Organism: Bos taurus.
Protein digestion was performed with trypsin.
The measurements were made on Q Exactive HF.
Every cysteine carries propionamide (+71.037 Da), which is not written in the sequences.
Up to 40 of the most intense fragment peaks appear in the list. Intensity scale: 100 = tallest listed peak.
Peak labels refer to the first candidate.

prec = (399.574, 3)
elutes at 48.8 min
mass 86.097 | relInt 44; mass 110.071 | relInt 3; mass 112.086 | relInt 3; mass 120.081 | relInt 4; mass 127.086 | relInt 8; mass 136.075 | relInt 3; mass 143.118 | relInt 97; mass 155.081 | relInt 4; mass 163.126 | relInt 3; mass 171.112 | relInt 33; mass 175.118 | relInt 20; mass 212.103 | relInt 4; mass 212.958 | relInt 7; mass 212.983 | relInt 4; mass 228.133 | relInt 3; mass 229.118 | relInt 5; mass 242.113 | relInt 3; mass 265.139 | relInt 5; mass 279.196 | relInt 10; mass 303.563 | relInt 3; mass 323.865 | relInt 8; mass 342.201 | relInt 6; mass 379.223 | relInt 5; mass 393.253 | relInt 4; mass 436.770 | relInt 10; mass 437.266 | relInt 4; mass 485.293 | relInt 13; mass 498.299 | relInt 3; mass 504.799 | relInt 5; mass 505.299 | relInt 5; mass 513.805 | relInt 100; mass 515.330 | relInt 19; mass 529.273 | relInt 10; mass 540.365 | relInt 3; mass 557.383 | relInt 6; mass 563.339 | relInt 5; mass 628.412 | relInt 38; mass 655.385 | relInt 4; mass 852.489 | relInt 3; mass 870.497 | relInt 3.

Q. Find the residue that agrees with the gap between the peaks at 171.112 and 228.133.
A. Observed 57.021, residue mass 57.021, matched to glycine (G).

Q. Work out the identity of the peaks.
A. 175.12: y1 +R; 557.38: y4 +LLR; 279.20: y4(2+); 393.25: y6(2+) +LD; 436.77: y7(2+) +S; 485.29: y8(2+) +P; 323.87: y8(3+); 513.81: y9(2+) +G; 563.34: y10(2+) +V; 171.11: b2 +AV; 228.13: b3 +G; 540.37: y4-17; 655.39: y5-17; 504.80: y9-18(2+); 143.12: a2; 127.09: GP-28 internal; 155.08: GP internal; 229.12: LD internal; 242.11: GPS internal; 342.20: LDL internal; 498.30: DLLR internal; 86.10: immonium L/I; 112.09: immonium R-17; 505.30: y9-18(2+) isotope

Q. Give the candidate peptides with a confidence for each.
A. AVGPSLDLLRR (prob. 0.99)